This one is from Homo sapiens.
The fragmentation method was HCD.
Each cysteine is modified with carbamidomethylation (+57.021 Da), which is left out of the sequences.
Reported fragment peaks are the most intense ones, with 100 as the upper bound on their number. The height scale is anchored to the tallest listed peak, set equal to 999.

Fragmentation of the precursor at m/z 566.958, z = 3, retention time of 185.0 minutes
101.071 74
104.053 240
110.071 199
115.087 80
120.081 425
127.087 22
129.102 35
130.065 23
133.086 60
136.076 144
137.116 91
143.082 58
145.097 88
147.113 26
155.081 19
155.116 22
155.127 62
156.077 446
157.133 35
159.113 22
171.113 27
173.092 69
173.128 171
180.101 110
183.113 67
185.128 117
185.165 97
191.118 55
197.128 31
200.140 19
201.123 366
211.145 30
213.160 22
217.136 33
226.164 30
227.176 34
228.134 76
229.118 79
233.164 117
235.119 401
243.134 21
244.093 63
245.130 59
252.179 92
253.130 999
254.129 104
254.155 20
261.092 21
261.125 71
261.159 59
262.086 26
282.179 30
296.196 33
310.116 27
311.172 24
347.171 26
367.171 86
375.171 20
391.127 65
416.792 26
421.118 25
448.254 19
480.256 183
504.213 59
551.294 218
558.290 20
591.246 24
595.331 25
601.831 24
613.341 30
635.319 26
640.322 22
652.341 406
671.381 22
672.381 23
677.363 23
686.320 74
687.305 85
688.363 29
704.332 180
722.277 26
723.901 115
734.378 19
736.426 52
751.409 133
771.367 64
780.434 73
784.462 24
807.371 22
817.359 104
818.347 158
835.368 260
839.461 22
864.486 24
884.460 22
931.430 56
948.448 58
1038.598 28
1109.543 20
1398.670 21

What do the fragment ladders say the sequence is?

Converting the precursor at m/z 566.958 (3+) to neutral mass gives 1697.852 Da.

Stepping through the y ions from the C-terminus, beginning from water plus a proton (19.018):
y1 156.077: +137.059 = H
y2 253.130: +97.053 = P
y3 367.171: +114.041 = N
y4 480.256: +113.085 = L/I
y5 551.294: +71.038 = A
y6 652.341: +101.047 = T
y7 751.409: +99.068 = V
y8 864.486: +113.077 = L/I
The last y ion falls 834.37 short of MH+, which corresponds to a gap, left open

b-ion series, N-terminus onward, starting at 1.007 (a proton):
b2 261.125: +260.118 = a gap that may be L/I + M(+15.99), or P + Y (this step gives no order)
b3 375.171: +114.046 = N
b4 504.213: +129.042 = E
b5 591.246: +87.033 = S
b6 704.332: +113.086 = L/I
b7 835.368: +131.036 = M
b8 948.448: +113.080 = L/I

Together the steps give <gap 260.118>NESLMLVTALNPH, with each open stretch written as its mass. Each L may be isoleucine.

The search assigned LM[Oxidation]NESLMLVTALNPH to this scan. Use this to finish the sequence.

Gap 260.118 -> LM[Oxidation] (260.119)
Calculated mass 1697.848 Da; observed 1697.852 Da.

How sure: 99%
What each peak is:
156.077: y1
253.130: y2
367.171: y3
480.256: y4
551.294: y5
652.341: y6
751.409: y7
864.486: y8
261.125: b2
375.171: b3
504.213: b4
591.246: b5
704.332: b6
835.368: b7
948.448: b8
235.119: y2-H2O
635.319: y6-NH3
734.378: y7-NH3
197.128: b2-CH4SO
311.172: b3-CH4SO
686.320: b6-H2O
687.305: b6-NH3
771.367: b7-CH4SO
817.359: b7-H2O
818.347: b7-NH3
884.460: b8-CH4SO
931.430: b8-NH3
347.171: a3
807.371: a7
145.097: int(TA-CO)
155.081: int(TA-H2O)
157.133: int(AL-CO)
173.092: int(TA)
173.128: int(SL-CO)
183.113: int(SL-H2O)
185.128: int(AL)
185.165: int(LV-CO)
200.140: int(LN-CO)
201.123: int(SL)
213.160: int(LV)
217.136: int(LM-CO)
228.134: int(LN)
244.093: int(NE)
245.130: int(LM)
262.086: int(M[Oxidation]N)
391.127: int(M[Oxidation]NE)
104.053: imm M
110.071: imm H